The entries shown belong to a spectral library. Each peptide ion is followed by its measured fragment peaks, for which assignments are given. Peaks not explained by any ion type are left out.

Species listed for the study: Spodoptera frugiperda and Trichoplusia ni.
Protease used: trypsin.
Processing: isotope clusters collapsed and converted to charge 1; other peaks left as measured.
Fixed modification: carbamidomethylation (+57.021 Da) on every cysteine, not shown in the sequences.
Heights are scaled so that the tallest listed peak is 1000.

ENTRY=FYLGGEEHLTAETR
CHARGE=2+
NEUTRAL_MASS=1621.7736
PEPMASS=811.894
110.072 / 100 (H immonium);
120.081 / 406 (F immonium);
136.076 / 546 (Y immonium);
158.092 / 29 (y1-NH3);
171.112 / 29 (internal LG);
175.119 / 157 (y1);
228.134 / 38 (internal LGG);
244.093 / 45 (internal GGE);
259.138 / 33 (y2-NH3);
276.167 / 414 (y2);
283.144 / 1000 (a2);
311.139 / 478 (b2);
357.176 / 31 (internal LGGE);
405.211 / 52 (y3);
476.247 / 109 (y4);
577.294 / 301 (y5);
690.378 / 267 (y6);
827.437 / 392 (y7);
905.412 / 36 (a8);
933.410 / 46 (b8);
938.467 / 52 (y8-H2O);
956.479 / 220 (y8);
1046.498 / 35 (b9);
1085.521 / 64 (y9);
1142.543 / 265 (y10);
1181.559 / 83 (y11-H2O);
1182.534 / 35 (y11-NH3);
1199.565 / 970 (y11);
1294.637 / 68 (y12-H2O);
1312.649 / 708 (y12);
1475.709 / 71 (y13)
//
ID confidence: secure

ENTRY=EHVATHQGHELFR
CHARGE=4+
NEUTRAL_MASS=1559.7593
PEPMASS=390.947
110.072 / 1000 (H immonium);
120.081 / 161 (F immonium);
158.092 / 61 (y1-NH3);
167.093 / 84 (internal GH-CO);
175.119 / 304 (y1);
195.087 / 61 (internal GH);
239.114 / 86 (a2);
249.098 / 553 (b2-H2O);
266.124 / 54 (internal HQ);
267.108 / 147 (b2);
305.162 / 75 (y2-NH3);
322.187 / 323 (y2);
348.166 / 126 (b3-H2O);
366.176 / 80 (b3);
419.204 / 71 (b4-H2O);
434.724 / 59 (y7-H2O++);
435.272 / 261 (y3);
546.303 / 56 (y4-H2O);
564.314 / 226 (y4);
701.373 / 128 (y5);
758.393 / 171 (y6);
869.428 / 150 (y7-NH3);
886.452 / 107 (y7);
1005.494 / 65 (y8-H2O);
1023.511 / 198 (y8);
1124.558 / 70 (y9);
1195.597 / 70 (y10)
//
ID confidence: secure

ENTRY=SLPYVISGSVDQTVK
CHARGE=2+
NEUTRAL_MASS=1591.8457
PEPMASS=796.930
129.102 / 43 (y1-H2O);
130.086 / 37 (y1-NH3);
136.076 / 89 (Y immonium);
147.113 / 69 (y1);
173.128 / 222 (a2);
201.123 / 78 (b2);
233.128 / 563 (internal PY-CO);
246.181 / 32 (y2);
261.124 / 1000 (internal PY);
280.165 / 48 (b3-H2O);
298.177 / 88 (b3);
347.228 / 70 (y3);
360.191 / 557 (internal PYV);
443.228 / 57 (b4-H2O);
457.276 / 31 (y4-H2O);
458.262 / 50 (y4-NH3);
461.243 / 43 (b4);
473.276 / 58 (internal LPYV);
475.288 / 111 (y4);
542.299 / 57 (b5-H2O);
560.309 / 48 (b5);
590.315 / 90 (y5);
689.385 / 38 (y6);
776.415 / 49 (y7);
833.435 / 217 (y8);
902.456 / 41 (y9-H2O);
920.467 / 477 (y9);
1015.540 / 35 (y10-H2O);
1033.551 / 423 (y10);
1132.620 / 228 (y11);
1295.685 / 72 (y12);
1392.736 / 60 (y13)
//
ID confidence: secure

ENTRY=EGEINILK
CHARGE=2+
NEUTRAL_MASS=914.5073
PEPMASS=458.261
129.102 / 640 (y1-H2O);
130.086 / 568 (y1-NH3);
147.113 / 1000 (y1);
169.061 / 432 (b2-H2O);
187.071 / 120 (b2);
244.165 / 934 (y4++);
260.197 / 720 (y2);
298.103 / 200 (b3-H2O);
341.220 / 307 (internal INI);
373.280 / 183 (y3);
470.302 / 123 (y4-NH3);
487.324 / 527 (y4);
600.409 / 240 (y5)
//
ID confidence: secure